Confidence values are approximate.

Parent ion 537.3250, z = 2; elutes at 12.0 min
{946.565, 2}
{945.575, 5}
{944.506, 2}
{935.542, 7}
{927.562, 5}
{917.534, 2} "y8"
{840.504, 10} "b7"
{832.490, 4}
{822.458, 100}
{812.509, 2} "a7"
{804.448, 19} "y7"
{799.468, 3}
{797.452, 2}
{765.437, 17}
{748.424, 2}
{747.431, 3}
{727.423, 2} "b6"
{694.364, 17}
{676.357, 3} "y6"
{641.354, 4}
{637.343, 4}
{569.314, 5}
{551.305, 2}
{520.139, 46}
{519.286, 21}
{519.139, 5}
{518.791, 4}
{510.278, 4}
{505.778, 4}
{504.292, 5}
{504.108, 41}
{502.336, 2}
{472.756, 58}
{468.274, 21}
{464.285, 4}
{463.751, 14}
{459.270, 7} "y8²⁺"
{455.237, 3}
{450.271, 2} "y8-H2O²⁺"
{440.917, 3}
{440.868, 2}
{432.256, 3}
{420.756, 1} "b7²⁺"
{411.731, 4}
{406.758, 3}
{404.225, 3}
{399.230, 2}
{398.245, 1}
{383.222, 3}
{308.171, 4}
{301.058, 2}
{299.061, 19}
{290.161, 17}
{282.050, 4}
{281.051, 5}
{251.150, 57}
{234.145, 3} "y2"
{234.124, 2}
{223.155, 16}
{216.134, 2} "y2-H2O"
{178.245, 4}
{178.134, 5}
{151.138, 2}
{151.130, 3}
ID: RIKSNQISK (confidence 0.90)
PTMs: none
Elemental formula: C45H84N16O14
Calculated mass: 1072.6353 Da
Precursor mass error: +0.1 ppm
Explained intensity: 8%
Protein match: SIN3-HDAC complex-associated factor (SINHCAF, Q9NP50)
Protein positions: 102-110
Taxon: Homo sapiens
Likely also present: HLGPVHREK (2+, m/z 536.80): b2 251.150, b3 308.171, y3 432.256, b5 504.292, y4 569.314, y6 765.437, b7 797.452, y7 822.458, y8 935.542

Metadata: Source organism: Homo sapiens. Immunopeptidome study searching for HLA class I ligands derived from upstream open reading frames (uORFs) in malignant and benign tissues to find tumor-associated antigens. This deposit holds only benign CD34-enriched hematopoietic progenitor cells from five donors, each measured in 3 to 5 technical replicate injections. Take into account that no protease digestion was applied to these peptides. The fragmentation method was CID.